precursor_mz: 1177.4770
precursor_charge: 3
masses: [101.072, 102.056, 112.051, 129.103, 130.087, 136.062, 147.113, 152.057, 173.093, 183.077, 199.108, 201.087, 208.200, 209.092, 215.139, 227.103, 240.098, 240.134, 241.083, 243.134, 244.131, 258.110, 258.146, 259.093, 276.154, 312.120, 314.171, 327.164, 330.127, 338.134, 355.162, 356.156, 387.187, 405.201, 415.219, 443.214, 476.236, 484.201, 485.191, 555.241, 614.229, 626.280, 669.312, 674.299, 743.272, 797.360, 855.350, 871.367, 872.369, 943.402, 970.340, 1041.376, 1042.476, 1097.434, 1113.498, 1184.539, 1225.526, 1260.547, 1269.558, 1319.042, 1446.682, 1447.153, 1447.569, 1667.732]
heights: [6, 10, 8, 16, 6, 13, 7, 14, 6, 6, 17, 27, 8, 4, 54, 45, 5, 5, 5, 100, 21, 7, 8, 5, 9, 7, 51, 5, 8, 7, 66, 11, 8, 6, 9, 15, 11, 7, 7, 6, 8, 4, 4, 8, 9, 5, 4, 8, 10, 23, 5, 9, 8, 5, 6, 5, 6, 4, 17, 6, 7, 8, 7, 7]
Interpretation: LEAEPEQPEEEEEKPEQEAAVAS(+79.97)ES(+79.97)EAEEK (prob. 0.90)
Modified residues: phosphorylation on S23 and phosphorylation on S25; Elemental formula: C139H218N34O69P2; Precursor error: +0.6 ppm; Matched intensity: 58%; Backbone bonds with an ion: 9 of 29; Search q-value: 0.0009; Protein match: DNA-directed RNA polymerase subunit (NCU07166, Q1K5X0); Protein's organism: Neurospora crassa; Observed mass: 3529.409 Da
Assignments: imm. Q at 101.072, imm. E at 102.056, y1-H2O at 129.103, y1-NH3 at 130.087, y1 at 147.113, a2 at 215.139, b2 at 243.134, y2-H2O at 258.146, y2 at 276.154, internal-EAE-H2O at 312.120, b3 at 314.171, internal-EAE at 330.127, internal-PEQ at 355.162, y3-H2O at 387.187, y3 at 405.201, a4 at 415.219, b4 at 443.214, y4 at 476.236, internal-EPEQ at 484.201, internal-PEEE at 485.191, internal-PEQEA at 555.241, internal-PEEEE at 614.229, internal-PEQEAA at 626.280, b6 at 669.312, y6-H3PO4 at 674.299, internal-PEEEEE at 743.272, y8-H3PO4 at 970.340, y9-H3PO4 at 1041.376, b14 at 1667.732

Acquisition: The material is from Neurospora crassa. Sample conditions: strain: FGSC 2489; genotype: wild type; medium: Vogel's salts, pre-grown on 2% sucrose; treatment: glucomannodextrins; dose: 2 mM; time: 2 minute; extract: IMAC phosphopeptide enrichment. Protease for the digest: trypsin. Tandem mass spectra were obtained on Q Exactive.